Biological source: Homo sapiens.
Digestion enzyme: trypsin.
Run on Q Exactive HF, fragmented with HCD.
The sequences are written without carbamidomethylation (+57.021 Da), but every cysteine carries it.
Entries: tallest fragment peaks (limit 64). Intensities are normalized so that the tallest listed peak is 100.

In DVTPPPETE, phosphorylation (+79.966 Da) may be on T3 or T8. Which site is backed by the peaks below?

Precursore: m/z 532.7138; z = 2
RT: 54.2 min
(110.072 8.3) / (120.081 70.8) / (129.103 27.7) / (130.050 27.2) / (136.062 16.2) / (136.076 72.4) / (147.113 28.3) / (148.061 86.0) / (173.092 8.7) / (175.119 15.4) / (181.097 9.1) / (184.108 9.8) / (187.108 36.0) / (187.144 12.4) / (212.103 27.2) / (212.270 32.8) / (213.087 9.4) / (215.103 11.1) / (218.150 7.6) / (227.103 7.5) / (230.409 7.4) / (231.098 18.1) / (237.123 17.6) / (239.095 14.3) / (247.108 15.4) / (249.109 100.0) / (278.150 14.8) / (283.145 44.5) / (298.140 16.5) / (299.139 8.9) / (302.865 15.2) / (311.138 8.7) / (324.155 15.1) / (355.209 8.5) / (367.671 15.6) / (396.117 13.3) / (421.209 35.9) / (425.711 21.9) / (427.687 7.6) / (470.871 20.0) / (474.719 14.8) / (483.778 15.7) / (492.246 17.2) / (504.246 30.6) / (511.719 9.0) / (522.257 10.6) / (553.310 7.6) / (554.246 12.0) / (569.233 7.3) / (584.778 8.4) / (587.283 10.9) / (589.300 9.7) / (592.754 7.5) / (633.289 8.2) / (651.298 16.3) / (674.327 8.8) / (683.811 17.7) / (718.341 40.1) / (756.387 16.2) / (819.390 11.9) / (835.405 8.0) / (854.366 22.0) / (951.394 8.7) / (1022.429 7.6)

With the modification at T3, the peptide reads DVT[Phospho]PPPETE. A fit to y2 at 249.109 and b3 at 396.117 is obtained with T3 and not with T8.

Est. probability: 99%
Peak identities: [(249.11, "y2"), (148.06, "y1"), (718.34, "b7-H3PO4"), (187.11, "a2"), (421.21, "internal-PPPE"), (130.05, "y1-H2O"), (231.10, "y2-H2O"), (492.25, "b5-H3PO4"), (298.14, "b3-H3PO4"), (651.30, "y6-H2O"), (324.16, "internal-PPE"), (396.12, "b3"), (554.25, "y5-H2O"), (819.39, "b8-H3PO4"), (215.10, "b2"), (522.26, "internal-PPPET"), (589.30, "b6-H3PO4")]